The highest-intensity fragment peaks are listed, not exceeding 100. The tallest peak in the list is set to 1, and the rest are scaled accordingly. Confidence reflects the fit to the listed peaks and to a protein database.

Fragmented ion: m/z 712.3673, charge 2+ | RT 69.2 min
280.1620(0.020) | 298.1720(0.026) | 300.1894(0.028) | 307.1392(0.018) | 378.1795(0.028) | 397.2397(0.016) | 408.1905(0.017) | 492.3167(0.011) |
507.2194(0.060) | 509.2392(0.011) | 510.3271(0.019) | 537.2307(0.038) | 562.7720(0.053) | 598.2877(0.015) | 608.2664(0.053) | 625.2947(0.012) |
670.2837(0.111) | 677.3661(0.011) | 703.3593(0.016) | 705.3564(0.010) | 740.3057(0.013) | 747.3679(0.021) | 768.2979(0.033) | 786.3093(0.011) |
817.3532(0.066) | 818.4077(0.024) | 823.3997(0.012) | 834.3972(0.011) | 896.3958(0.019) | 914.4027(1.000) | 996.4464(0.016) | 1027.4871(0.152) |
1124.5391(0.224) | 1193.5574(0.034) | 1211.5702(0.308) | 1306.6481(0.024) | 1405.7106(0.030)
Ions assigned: y2 307.1392 | y3 378.1795 | y4 507.2194 | y5 670.2837 | y6 817.3532 | y7 914.4027 | y8 1027.4871 | y9 1124.5391 | y9^2 562.7720 | y10 1211.5702 | b3 300.1894 | b4 397.2397 | b5 510.3271 | y7-H2O 896.3958 | y10-H2O 1193.5574 | y11-H2O 1306.6481 | b5-H2O 492.3167 | parent-H2O^2 703.3593 | internal LSP-H2O 280.1620 | internal LSP 298.1720 | internal PFY 408.1905 | internal PFYE 537.2307 | internal PFYEA 608.2664 | internal PLPFYE 747.3679 | internal PFYEAC(cam) 768.2979
Ranked matches:
  VLSPLPFYEAC(cam)K - 0.99
Molecular formula: C67H102N14O18S; Monoisotopic mass: 1422.7217 Da; Mass error: -1.2 ppm; Intensity explained: 93%; Bond coverage: 9 of 11; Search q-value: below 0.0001; Neutral mass: 1422.720 Da

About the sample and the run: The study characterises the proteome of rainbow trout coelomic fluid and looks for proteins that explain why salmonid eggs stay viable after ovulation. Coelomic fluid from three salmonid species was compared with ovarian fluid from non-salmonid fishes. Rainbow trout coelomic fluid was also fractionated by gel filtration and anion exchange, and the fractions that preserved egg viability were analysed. Digestion of the proteins employed trypsin. Measured on timsTOF Pro.